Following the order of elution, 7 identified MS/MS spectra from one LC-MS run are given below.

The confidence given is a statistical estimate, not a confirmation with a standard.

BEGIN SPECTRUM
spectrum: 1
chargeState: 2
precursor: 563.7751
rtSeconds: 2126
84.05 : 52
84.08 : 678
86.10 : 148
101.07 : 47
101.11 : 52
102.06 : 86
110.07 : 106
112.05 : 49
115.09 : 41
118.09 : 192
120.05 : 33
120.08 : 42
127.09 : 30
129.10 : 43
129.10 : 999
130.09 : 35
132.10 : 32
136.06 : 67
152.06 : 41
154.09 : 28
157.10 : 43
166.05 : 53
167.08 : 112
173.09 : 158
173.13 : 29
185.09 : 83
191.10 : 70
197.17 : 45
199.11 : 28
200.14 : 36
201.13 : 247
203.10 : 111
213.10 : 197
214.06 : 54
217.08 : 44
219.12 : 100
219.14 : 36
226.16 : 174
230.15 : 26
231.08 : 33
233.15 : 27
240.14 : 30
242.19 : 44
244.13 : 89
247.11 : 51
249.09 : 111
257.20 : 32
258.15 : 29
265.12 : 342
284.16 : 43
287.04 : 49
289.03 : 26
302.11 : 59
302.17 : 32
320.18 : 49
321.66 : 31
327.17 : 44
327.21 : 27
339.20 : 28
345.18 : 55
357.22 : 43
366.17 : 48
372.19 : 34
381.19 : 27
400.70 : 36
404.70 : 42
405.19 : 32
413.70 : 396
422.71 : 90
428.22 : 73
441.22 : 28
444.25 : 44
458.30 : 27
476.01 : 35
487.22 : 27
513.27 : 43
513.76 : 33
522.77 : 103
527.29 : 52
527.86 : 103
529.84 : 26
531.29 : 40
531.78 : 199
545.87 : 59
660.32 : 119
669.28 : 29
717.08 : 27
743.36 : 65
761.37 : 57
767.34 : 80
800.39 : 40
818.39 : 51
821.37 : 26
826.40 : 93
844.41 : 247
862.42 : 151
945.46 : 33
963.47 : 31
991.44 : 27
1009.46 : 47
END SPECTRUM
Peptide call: KLDSSETTM[Oxidation]V [near certain]
Calculated monoisotopic mass: 1125.5224 Da
Share of listed intensity explained: 39%
Precursor neutral mass: 1125.536 Da
Peaks accounted for: imm K-NH3 84.08; y2 265.12; y2-CH4SO 201.13; b8-H2O 844.41; precursor-CH4SO++ 531.78; y1 118.09; b8 862.42; imm L/I 86.10; b6 660.32; b8-H2O++ 422.71; imm E 102.06; b7-H2O 743.36; b7 761.37; imm E-H2O 84.05; a1 101.11; y2-H2O 247.11; y3 366.17; b9 1009.46; b2 242.19; b4 444.25; b3 357.22; b5-H2O 513.27; b5 531.29; b7-H2O++ 372.19; b9-CH4SO 945.46; y3-CH4SO 302.17; b6-H2O++ 321.66; b3-H2O 339.20; b7++ 381.19; b9-H2O 991.44; y8-CH4SO 821.37

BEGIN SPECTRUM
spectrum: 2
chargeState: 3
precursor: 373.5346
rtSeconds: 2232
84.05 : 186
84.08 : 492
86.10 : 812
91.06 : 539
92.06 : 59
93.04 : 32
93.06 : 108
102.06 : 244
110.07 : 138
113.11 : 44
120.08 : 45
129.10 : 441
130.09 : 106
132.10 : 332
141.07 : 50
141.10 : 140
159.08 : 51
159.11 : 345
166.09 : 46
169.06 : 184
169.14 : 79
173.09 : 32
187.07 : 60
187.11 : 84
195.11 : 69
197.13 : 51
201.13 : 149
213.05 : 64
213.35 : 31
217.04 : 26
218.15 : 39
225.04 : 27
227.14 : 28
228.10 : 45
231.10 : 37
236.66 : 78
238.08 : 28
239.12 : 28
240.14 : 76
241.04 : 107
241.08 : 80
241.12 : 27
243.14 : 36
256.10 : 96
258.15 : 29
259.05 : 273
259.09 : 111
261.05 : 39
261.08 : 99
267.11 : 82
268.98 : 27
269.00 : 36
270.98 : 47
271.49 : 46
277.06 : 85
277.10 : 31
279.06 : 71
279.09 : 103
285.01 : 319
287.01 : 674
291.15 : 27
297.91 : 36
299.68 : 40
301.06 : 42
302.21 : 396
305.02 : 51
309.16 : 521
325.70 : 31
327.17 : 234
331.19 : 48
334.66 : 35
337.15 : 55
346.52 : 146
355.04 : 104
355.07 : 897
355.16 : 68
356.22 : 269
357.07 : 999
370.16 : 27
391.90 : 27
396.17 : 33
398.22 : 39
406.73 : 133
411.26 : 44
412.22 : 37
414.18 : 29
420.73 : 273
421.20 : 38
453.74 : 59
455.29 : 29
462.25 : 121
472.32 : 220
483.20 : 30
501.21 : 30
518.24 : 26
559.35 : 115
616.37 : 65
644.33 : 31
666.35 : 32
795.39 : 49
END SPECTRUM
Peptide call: KEEEKPVM[Oxidation]L [very likely]
Calculated monoisotopic mass: 1117.5689 Da
Share of listed intensity explained: 20%
Precursor neutral mass: 1117.582 Da
Peaks accounted for: imm L/I 86.10; imm K-NH3 84.08; y1 132.10; b7++ 420.73; imm E 102.06; imm E-H2O 84.05; b2-H2O 240.14; y4-CH4SO 411.26; b7-NH3++ 412.22; b5 644.33; b2 258.15; b2-NH3 241.12; b3-NH3 370.16

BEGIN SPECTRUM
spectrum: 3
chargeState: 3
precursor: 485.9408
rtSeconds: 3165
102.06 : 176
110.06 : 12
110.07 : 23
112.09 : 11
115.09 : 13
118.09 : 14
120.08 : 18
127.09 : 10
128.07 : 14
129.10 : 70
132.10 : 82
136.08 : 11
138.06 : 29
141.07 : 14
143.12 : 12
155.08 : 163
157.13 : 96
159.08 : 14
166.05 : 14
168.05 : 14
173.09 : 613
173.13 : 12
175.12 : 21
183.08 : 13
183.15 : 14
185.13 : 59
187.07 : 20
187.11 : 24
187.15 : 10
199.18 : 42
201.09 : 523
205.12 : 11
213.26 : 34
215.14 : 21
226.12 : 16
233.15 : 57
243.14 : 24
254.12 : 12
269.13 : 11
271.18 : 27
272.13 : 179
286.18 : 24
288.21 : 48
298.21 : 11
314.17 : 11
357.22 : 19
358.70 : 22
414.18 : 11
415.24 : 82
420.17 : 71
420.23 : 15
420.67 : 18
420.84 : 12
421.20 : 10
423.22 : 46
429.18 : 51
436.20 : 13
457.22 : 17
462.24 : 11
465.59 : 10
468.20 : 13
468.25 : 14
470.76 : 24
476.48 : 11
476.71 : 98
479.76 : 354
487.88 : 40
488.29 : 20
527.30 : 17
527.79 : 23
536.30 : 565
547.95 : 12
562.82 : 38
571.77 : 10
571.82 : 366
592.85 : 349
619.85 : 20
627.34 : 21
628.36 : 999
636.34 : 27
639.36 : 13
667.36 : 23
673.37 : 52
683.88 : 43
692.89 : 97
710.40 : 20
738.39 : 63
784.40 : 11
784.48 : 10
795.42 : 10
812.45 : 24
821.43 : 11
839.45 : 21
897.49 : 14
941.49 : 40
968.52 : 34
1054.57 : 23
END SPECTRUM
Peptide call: AEALIERGQAERL [near certain]
Calculated monoisotopic mass: 1454.7841 Da
Share of listed intensity explained: 71%
Precursor neutral mass: 1454.801 Da
Peaks accounted for: y11++ 628.36; a2 173.09; y9++ 536.30; b2 201.09; y8++ 479.76; y10++ 592.85; b3 272.13; imm E 102.06; y12++ 692.89; int(AL-CO) 157.13; y7++ 415.24; y1 132.10; int(AL) 185.13; y6 673.37; y2 288.21; y12-H2O++ 683.88; y8-NH3 941.49; b9 968.52; y2-NH3 271.18; y8-H2O++ 470.76; int(IE) 243.14; y7-NH3 812.45; y9-NH3++ 527.79; y9-NH3 1054.57; b6 627.34; int(IE-CO) 215.14; y11-NH3++ 619.85; y4 488.29; y9-H2O++ 527.30; b2-H2O 183.08; b3-H2O 254.12; int(EAL) 314.17; int(ALI) 298.21; imm R-NH3 112.09

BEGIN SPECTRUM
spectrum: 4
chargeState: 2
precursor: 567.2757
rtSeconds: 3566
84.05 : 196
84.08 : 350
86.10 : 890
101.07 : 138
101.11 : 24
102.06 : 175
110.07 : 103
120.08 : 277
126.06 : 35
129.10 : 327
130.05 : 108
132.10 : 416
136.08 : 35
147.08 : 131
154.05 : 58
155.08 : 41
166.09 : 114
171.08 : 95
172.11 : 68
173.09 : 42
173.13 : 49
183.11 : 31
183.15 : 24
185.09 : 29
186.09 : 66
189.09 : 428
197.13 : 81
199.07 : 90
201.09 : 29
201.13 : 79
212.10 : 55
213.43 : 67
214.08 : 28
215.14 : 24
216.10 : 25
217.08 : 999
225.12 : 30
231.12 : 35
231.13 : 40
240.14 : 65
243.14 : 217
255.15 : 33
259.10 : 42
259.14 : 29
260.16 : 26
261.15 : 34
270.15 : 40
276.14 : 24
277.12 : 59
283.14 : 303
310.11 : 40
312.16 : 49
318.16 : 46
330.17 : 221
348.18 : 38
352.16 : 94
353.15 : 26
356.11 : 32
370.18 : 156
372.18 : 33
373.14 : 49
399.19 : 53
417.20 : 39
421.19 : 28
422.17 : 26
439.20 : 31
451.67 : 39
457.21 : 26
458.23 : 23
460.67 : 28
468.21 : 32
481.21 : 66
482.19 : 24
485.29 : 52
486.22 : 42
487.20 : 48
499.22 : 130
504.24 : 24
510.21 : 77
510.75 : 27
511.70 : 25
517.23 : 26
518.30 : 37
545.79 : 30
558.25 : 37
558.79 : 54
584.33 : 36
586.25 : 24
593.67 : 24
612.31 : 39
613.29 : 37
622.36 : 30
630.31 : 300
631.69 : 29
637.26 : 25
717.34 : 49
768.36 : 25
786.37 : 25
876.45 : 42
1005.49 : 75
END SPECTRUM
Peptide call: SELSSPGQSEL [near certain]
Calculated monoisotopic mass: 1132.5248 Da
Share of listed intensity explained: 59%
Precursor neutral mass: 1132.537 Da
Peaks accounted for: b2 217.08; imm L/I 86.10; a2 189.09; y1 132.10; int(PGQ) 283.14; y6 630.31; b3 330.17; y2-H2O 243.14; imm E-H2O 84.05; imm E 102.06; int(SPGQ) 370.18; imm Q 101.07; int(PGQSE) 499.22; b2-H2O 199.07; int(LS) 201.13; int(GQ) 186.09; b4-H2O 399.19; int(LS-CO) 173.13; b3-H2O 312.16; y7 717.34; b5-H2O 486.22; int(PG) 155.08; b4 417.20; y6-H2O 612.31; y3 348.18; y6-NH3 613.29; y2 261.15; int(LS-H2O) 183.11; int(SP) 185.09; b8-H2O 768.36; int(QS) 216.10; b8 786.37; b5 504.24; y4-H2O 458.23

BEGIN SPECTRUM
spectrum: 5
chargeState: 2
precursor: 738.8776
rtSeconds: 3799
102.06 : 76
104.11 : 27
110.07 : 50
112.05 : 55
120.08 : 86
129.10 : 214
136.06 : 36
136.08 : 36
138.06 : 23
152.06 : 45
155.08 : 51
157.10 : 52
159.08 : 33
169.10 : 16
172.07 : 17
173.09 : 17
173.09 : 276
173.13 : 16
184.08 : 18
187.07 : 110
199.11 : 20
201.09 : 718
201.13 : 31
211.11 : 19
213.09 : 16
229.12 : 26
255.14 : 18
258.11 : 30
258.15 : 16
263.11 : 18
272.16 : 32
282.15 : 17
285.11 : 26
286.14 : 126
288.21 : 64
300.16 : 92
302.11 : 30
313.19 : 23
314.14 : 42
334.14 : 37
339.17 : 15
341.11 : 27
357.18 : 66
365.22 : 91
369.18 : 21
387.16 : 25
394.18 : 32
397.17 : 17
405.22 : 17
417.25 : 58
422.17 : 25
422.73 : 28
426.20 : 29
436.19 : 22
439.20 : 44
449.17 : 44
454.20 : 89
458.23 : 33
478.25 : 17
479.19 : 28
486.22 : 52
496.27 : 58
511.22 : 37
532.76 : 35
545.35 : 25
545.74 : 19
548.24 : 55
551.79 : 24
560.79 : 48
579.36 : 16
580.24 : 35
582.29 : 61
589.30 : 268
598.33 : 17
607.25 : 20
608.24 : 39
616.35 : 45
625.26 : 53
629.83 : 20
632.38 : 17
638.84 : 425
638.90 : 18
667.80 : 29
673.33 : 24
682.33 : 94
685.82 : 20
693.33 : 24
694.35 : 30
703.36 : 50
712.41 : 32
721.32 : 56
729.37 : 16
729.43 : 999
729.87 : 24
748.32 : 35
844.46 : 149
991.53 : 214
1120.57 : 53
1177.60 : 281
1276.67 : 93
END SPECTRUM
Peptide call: AEVGEFDPSKERL [near certain]
Calculated monoisotopic mass: 1475.7256 Da
Share of listed intensity explained: 77%
Precursor neutral mass: 1475.741 Da
Peaks accounted for: y6 729.43; b2 201.09; y11++ 638.84; y10 1177.60; a2 173.09; y10++ 589.30; int(VG-CO) 129.10; y8 991.53; y7 844.46; int(EVG) 286.14; int(GE) 187.07; y11 1276.67; b3 300.16; y6++ 365.22; imm F 120.08; imm E 102.06; b4 357.18; y2 288.21; y8++ 496.27; y3 417.25; y9 1120.57; int(VG) 157.10; b5 486.22; y12++ 703.36; y9++ 560.79; int(GEFD) 449.17; int(GEF) 334.14; b7 748.32; int(GE-CO) 159.08; a5 458.23; y6-NH3 712.41; a3 272.16; int(EV-CO) 201.13; y12-H2O++ 694.35; y7++ 422.73; int(EV) 229.12; y4 545.35; y9-H2O++ 551.79; b12++ 673.33; precursor-H2O++ 729.87; int(PSK) 313.19; y11-H2O++ 629.83; int(EV-H2O) 211.11; int(FD) 263.11; int(PSKER) 598.33; b3-H2O 282.15; y5 632.38; int(DP) 213.09; int(KE) 258.15; b4-H2O 339.17

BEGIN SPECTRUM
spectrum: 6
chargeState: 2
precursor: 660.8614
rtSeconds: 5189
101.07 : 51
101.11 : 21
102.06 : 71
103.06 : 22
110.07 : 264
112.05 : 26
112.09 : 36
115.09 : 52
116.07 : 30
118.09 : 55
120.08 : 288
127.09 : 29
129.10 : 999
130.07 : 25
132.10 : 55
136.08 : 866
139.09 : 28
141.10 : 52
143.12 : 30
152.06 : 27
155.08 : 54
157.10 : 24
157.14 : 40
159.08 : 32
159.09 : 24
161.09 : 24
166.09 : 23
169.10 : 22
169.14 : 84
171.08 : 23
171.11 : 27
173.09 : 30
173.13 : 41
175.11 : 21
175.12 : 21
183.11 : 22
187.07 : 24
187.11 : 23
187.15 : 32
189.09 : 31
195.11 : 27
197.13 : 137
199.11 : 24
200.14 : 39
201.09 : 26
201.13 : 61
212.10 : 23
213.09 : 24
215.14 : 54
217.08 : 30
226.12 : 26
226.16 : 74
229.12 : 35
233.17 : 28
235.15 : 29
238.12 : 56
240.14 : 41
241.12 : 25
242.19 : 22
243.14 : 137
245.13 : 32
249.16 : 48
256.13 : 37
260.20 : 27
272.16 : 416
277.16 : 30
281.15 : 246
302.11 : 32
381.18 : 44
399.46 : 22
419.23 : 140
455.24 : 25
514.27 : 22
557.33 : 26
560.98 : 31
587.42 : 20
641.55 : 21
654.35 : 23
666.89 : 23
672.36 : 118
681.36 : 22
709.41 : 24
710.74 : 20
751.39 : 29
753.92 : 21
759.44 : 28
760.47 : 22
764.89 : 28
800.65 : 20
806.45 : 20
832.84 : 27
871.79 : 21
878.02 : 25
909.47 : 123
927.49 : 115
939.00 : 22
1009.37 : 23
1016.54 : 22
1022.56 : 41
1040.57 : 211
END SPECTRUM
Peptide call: KTVDLDPGTLYV [very likely]
Calculated monoisotopic mass: 1319.6973 Da
Share of listed intensity explained: 35%
Precursor neutral mass: 1319.708 Da
Peaks accounted for: imm Y 136.08; int(GTL) 272.16; y2 281.15; b10 1040.57; b9-H2O 909.47; b6 672.36; b9 927.49; int(PGT-H2O) 238.12; y1 118.09; b10-H2O 1022.56; int(PGT) 256.13; b5 557.33; b9-H2O++ 455.24; b6-H2O 654.35; a1 101.11

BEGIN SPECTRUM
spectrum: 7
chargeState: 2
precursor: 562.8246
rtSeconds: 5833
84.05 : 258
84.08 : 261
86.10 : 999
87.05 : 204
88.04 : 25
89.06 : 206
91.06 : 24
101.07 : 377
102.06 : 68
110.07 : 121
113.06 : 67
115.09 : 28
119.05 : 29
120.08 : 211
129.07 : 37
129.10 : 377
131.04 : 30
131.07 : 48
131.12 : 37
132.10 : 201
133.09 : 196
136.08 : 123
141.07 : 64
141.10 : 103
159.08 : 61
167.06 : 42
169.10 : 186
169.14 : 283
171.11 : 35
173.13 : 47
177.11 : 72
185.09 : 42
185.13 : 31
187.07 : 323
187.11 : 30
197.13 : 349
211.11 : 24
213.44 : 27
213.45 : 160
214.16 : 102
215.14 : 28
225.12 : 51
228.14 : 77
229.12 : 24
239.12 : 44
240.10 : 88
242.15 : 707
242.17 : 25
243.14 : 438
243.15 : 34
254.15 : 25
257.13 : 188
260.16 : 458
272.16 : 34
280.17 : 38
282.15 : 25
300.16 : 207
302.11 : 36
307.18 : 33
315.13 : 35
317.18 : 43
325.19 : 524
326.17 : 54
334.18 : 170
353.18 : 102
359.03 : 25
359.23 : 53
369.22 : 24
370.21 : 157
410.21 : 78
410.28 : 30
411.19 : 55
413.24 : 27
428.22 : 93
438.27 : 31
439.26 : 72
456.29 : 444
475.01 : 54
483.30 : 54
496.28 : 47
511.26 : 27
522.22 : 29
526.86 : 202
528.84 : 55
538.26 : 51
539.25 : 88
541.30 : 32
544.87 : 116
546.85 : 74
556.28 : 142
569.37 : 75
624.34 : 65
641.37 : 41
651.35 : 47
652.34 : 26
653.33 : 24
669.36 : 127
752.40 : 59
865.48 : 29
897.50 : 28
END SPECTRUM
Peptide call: GEIQQIPVQL [near certain]
Calculated monoisotopic mass: 1123.6237 Da
Share of listed intensity explained: 53%
Precursor neutral mass: 1123.635 Da
Peaks accounted for: imm L/I 86.10; y2-H2O 242.15; int(PVQ) 325.19; y2 260.16; y4 456.29; y2-NH3 243.14; imm Q 101.07; b2 187.07; imm E-H2O 84.05; b3 300.16; y1 132.10; int(IQQ) 370.21; b5 556.28; b6 669.36; b4 428.22; b5-NH3 539.25; b4-H2O 410.21; y5 569.37; y4-NH3 439.26; imm E 102.06; a2 159.08; b4-NH3 411.19; int(IQQI) 483.30; y3 359.23; b5-H2O 538.26; b6-H2O 651.35; a6 641.37; y2-H2O M+1 243.15; a3 272.16; y4-H2O 438.27; b8 865.48; b6-NH3 652.34; b3-H2O 282.15

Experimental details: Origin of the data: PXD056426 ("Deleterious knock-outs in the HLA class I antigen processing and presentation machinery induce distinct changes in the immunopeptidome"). The sample was sourced from Homo sapiens. HLA-I complexes immunoprecipitated with cross-linked W6/32 antibody from 10^8 cells, C18 desalting, iRT spike-in; Easy-nLC 1200 with 450 mm C18 column, 120 min gradient, Q Exactive HF-X, DDA Top20 and DIA. Recorded for this sample: strain: HAP1; material: cultured cells; extract: HLA class I immunopeptides (W6/32 immunoprecipitation). Digestion protocol: none (no protease). Acquired with HCD fragmentation.